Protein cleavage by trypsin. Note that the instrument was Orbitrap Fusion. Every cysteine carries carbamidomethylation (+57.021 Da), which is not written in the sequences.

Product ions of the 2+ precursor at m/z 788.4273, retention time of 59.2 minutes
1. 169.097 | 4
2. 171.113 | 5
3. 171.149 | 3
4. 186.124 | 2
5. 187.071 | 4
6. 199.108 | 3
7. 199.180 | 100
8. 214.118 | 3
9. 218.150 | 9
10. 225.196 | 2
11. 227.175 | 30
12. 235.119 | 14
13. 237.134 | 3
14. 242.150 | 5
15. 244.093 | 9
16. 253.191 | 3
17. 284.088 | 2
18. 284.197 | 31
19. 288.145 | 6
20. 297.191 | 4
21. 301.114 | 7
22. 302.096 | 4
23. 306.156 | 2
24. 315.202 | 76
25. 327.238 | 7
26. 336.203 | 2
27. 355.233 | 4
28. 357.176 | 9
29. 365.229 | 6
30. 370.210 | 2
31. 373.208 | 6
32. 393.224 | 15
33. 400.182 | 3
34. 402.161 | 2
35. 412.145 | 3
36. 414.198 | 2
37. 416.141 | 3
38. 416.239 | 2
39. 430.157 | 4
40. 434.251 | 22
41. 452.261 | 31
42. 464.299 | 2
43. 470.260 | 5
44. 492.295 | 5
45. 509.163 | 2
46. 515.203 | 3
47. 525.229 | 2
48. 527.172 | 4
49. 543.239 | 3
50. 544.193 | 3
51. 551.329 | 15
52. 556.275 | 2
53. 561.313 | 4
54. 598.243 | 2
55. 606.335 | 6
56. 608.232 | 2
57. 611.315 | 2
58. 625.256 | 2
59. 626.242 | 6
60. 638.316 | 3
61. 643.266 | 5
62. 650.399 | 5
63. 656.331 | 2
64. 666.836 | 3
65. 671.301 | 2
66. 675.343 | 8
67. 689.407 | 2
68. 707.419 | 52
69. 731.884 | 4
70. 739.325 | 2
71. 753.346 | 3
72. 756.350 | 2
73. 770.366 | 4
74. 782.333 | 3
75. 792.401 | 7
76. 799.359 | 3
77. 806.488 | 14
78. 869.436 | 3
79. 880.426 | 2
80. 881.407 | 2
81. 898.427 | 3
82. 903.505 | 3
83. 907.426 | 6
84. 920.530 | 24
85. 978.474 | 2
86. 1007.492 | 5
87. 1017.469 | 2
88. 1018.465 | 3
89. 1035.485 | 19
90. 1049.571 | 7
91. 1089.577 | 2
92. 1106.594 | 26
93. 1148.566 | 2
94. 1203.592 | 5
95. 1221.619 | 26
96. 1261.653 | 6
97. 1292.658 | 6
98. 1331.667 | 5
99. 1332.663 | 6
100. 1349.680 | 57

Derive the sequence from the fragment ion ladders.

The precursor ion (m/z 788.4273, charge 2+) has a neutral mass of 1574.840 Da.

y ions, from the C-terminus, starting at water plus a proton (19.018):
y2 218.150: +199.132 = a gap, perhaps A + K
y3 315.202: +97.052 = P
y4 452.261: +137.059 = H
y5 551.329: +99.068 = V
y6 650.399: +99.070 = V
y7 707.419: +57.020 = G
y8 806.488: +99.069 = V
y9 920.530: +114.042 = N
y10 1049.571: +129.041 = E
y11 1106.594: +57.023 = G
y12 1221.619: +115.025 = D
y13 1292.658: +71.039 = A
y14 1349.680: +57.022 = G
MH+ - last y ion: 226.17 = a gap consistent with L/I + L/I

b series, N-terminal residue first, counted from a proton (1.007):
b2 227.175: +226.168 = a gap consistent with L/I + L/I
b3 284.197: +57.022 = G
b4 355.233: +71.036 = A
b5 470.260: +115.027 = D
b(n) 656.331: +186.071 = a gap, perhaps W, or A + D, or E + G
b(n) 770.366: +114.035 = N
b(n) 869.436: +99.070 = V
b(n) 1261.653: +392.217 = an unassigned stretch
Interval from the last b ion to the full peptide (MH+ less H2O): 296.18 = an unassigned stretch

These steps get as far as [gap 226.168]GADGENVGVVHP[gap 199.132], leaving the gaps open.

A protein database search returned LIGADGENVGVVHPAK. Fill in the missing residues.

226.168: LI, 226.168 by calculation
199.132: AK, 199.132 by calculation
Peptide mass: 1574.842 Da (calculated).

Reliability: almost certain, 99%
Peak annotations: 169.097 int PA; 171.113 int IG; 186.124 int NV-28; 187.071 int AD; 199.180 a2; 214.118 int NV; 218.150 y2; 227.175 b2; 235.119 int HP; 237.134 int VH; 242.150 int IGA; 244.093 int EN; 284.088 int DGE-18; 284.197 b3; 297.191 y3-18; 301.114 int GEN; 302.096 int DGE; 306.156 int HPA; 315.202 y3; 327.238 a4; 336.203 int VVH; 355.233 b4; 357.176 int IGAD; 370.210 int NVGV; 393.224 int GVVH; 400.182 int GENV; 416.141 int DGEN; 434.251 y4-18; 452.261 y4; 470.260 b5; 551.329 y5; 611.315 y12(2+); 638.316 b7-18; 650.399 y6; 656.331 b7; 666.836 y14-17(2+); 675.343 y14(2+); 707.419 y7; 731.884 y15(2+); 753.346 b8-17; 770.366 b8; 806.488 y8; 869.436 b9; 903.505 y9-17; 920.530 y9; 1049.571 y10; 1089.577 y11-17; 1106.594 y11; 1221.619 y12; 1261.653 b13; 1292.658 y13; 1331.667 y14-18; 1332.663 y14-17; 1349.680 y14